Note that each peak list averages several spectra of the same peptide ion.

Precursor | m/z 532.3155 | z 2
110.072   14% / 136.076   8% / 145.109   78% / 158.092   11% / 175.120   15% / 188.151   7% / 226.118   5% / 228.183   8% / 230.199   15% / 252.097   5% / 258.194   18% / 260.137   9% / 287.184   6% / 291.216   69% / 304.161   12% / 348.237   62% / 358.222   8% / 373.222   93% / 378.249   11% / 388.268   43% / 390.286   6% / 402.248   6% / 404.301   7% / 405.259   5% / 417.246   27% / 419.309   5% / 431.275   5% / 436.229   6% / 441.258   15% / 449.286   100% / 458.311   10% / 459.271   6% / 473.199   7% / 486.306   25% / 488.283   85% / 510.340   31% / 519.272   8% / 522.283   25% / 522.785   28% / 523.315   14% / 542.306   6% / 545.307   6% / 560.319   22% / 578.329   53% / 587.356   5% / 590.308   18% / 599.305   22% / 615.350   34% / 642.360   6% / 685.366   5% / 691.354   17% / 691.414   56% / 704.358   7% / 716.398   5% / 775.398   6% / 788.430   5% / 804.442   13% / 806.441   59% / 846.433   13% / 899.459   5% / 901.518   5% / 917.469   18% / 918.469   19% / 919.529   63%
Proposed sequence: (itraq4)-LDLETGK(itraq4)
Match confidence: 0.99
Modified residues: an iTRAQ 4-plex tag on the N-terminus and an iTRAQ 4-plex tag on K7; Molecular formula: C41[13C]6H82N10[15N]2O15; Matched intensity: 53%; Cleavages seen: 6 of 6; Order not fixed by the main ion series: none
Peak assignments:
y1: 291.216
y2: 348.237
y3: 449.286
y4: 578.329
y5: 691.414
y6: 806.441
b1: 258.194
b2: 373.222
b3: 486.306
b4: 615.350
b5: 716.398
y3-H2O: 431.275
y4-H2O: 560.319
y6-H2O: 788.430
a1: 230.199
a3: 458.311
a4: 587.356
parent-H2O++: 523.315
cleaved tag: 145.109

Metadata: Sample source (organism): Plasmodium falciparum. Acquired with HCD fragmentation.